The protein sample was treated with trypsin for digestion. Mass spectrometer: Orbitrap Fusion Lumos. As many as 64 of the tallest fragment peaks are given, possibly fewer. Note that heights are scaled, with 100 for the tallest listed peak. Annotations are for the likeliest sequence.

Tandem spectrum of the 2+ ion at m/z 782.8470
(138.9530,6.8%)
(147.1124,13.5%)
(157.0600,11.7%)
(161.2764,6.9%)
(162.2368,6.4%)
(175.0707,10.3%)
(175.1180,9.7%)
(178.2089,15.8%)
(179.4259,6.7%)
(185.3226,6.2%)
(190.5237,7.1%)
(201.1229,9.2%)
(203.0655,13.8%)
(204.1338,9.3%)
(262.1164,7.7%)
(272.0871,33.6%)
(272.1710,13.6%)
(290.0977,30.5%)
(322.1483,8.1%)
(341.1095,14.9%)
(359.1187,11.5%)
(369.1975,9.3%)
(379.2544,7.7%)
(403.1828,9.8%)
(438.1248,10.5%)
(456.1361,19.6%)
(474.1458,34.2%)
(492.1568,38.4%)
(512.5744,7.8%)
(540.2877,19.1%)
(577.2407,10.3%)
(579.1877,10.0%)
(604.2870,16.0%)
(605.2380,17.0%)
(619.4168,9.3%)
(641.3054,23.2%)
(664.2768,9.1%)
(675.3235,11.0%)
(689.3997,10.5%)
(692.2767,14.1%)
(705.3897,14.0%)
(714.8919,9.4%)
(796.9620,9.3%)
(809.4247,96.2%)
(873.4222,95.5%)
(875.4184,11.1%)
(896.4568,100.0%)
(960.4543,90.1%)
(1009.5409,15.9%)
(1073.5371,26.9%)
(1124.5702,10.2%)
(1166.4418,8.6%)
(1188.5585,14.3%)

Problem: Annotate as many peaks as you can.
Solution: y1 +R at 175.12 | y2 +P at 272.17 | y5 +GQM(ox) at 604.29 | y6 +A at 675.32 | y8 +PT at 873.42 | y9 +S at 960.45 | y10 +I at 1073.54 | y11 +D at 1188.56 | b2 +N(deam)S at 203.07 | b3 +S at 290.10 | b5 +SD at 492.16 | b6 +I at 605.24 | b7 +S at 692.28 | y5-CH4SO at 540.29 | y8-CH4SO at 809.42 | y9-CH4SO at 896.46 | y10-CH4SO at 1009.54 | y11-CH4SO at 1124.57 | b3-H2O at 272.09 | b4-H2O at 359.12 | b5-H2O at 474.15 | a2 at 175.07 | a6 at 577.24 | a7 at 664.28 | int(IS) at 201.12 | int(SSDI) at 403.18

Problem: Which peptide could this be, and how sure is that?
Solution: N(deam)SSSDISPTAGQM(ox)PR
Estimated probability: 0.98

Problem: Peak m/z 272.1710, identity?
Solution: The signal at m/z 272.1710 corresponds to y2, namely the last 2 residues (PR), charge 1+.

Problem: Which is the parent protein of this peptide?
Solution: 3-methyl-2-oxobutanoate dehydrogenase (2-methylpropanoyl-transferring) (Fjoh_4512, A5FBA2), residues 136 to 150.

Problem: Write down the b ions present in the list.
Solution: b2, b3, b5, b6 and b7.